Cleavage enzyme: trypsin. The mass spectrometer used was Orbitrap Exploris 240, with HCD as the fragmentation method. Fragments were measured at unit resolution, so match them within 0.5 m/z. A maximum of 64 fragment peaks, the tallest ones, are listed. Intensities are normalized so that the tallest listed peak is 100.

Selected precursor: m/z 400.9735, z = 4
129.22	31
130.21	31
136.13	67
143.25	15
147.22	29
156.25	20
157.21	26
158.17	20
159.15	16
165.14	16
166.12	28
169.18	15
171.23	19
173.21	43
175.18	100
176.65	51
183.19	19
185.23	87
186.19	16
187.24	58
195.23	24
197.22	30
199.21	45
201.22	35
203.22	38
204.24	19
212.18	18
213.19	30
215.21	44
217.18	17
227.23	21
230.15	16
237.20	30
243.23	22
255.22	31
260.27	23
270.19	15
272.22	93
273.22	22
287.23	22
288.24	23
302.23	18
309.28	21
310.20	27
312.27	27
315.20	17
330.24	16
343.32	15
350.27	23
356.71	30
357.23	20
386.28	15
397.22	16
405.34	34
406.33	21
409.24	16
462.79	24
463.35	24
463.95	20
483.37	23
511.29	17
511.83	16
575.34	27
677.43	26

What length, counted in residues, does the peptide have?
The peptide is 14 residues long.

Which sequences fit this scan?
LVHGDVFRPPPNPR 0.99

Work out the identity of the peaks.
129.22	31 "?"
130.21	31 "?"
136.13	67 "?"
143.25	15 "?"
147.22	29 "?"
156.25	20 "?"
157.21	26 "?"
158.17	20 "?"
159.15	16 "?"
165.14	16 "?"
166.12	28 "?"
169.18	15 "?"
171.23	19 "?"
173.21	43 "?"
175.18	100 "y1"
176.65	51 "?"
183.19	19 "?"
185.23	87 "a2"
186.19	16 "?"
187.24	58 "?"
195.23	24 "?"
197.22	30 "?"
199.21	45 "?"
201.22	35 "?"
203.22	38 "?"
204.24	19 "?"
212.18	18 "?"
213.19	30 "b2"
215.21	44 "?"
217.18	17 "?"
227.23	21 "?"
230.15	16 "?"
237.20	30 "?"
243.23	22 "?"
255.22	31 "?"
260.27	23 "?"
270.19	15 "?"
272.22	93 "y2"
273.22	22 "?"
287.23	22 "?"
288.24	23 "?"
302.23	18 "?"
309.28	21 "?"
310.20	27 "?"
312.27	27 "?"
315.20	17 "?"
330.24	16 "?"
343.32	15 "?"
350.27	23 "b3"
356.71	30 "?"
357.23	20 "?"
386.28	15 "y3"
397.22	16 "?"
405.34	34 "?"
406.33	21 "?"
409.24	16 "?"
462.79	24 "b8²⁺"
463.35	24 "?"
463.95	20 "?"
483.37	23 "y4"
511.29	17 "b9²⁺"
511.83	16 "?"
575.34	27 "?"
677.43	26 "y6"

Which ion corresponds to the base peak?
The ion y1 accounts for m/z 175.18: the last residue (R), charge 1+.